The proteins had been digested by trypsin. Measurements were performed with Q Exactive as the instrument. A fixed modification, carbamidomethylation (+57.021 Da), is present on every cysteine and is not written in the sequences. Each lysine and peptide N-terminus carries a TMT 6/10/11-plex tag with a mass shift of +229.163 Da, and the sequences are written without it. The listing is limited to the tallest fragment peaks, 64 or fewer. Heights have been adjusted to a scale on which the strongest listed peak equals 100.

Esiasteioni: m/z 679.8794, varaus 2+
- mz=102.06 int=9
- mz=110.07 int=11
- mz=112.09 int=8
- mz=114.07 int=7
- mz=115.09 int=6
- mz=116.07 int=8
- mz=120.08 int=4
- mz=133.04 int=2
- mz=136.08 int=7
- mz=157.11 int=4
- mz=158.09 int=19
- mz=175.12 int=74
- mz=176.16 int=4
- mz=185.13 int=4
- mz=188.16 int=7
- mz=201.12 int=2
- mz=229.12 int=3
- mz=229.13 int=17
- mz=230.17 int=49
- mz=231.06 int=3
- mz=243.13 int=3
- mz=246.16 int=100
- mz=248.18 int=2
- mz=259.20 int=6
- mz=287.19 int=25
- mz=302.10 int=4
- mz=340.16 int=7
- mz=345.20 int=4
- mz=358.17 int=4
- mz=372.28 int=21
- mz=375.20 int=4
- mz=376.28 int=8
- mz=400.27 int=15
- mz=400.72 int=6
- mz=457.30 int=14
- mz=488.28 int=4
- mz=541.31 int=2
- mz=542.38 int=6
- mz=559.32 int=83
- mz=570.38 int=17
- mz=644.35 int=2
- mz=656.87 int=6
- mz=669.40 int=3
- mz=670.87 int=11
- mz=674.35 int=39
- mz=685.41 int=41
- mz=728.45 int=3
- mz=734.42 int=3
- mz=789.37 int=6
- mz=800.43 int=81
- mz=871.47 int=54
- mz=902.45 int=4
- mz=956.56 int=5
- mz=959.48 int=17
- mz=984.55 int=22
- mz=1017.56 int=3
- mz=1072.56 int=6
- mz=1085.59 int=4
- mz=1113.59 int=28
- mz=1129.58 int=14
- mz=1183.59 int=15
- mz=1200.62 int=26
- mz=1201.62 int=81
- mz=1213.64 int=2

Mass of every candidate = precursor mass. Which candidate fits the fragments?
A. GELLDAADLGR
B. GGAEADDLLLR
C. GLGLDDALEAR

Selected: C, GLGLDDALEAR. Ion types: b and y; matched: 3 for A, 3 for B and 19 for C.

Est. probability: 99%
Assigned peaks:
102.06: immonium E
112.09: immonium R-NH3
157.11: y1-H2O
158.09: y1-NH3
175.12: y1
185.13: int. AL
201.12: int. LD-CO
229.12: int. LD
229.13: y2-NH3
230.17: cleaved tag
231.06: int. DD
243.13: int. LE
246.16: y2
259.20: a1
287.19: b1
302.10: int. DDA
358.17: y3-NH3
372.28: a2
375.20: y3
400.27: b2
457.30: b3
488.28: y4
541.31: y5-H2O
542.38: a4
559.32: y5
570.38: b4
670.87: prec-H2O++
674.35: y6
685.41: b5
789.37: y7
800.43: b6
871.47: b7
902.45: y8
956.56: a8
959.48: y9
984.55: b8
1072.56: y10
1113.59: b9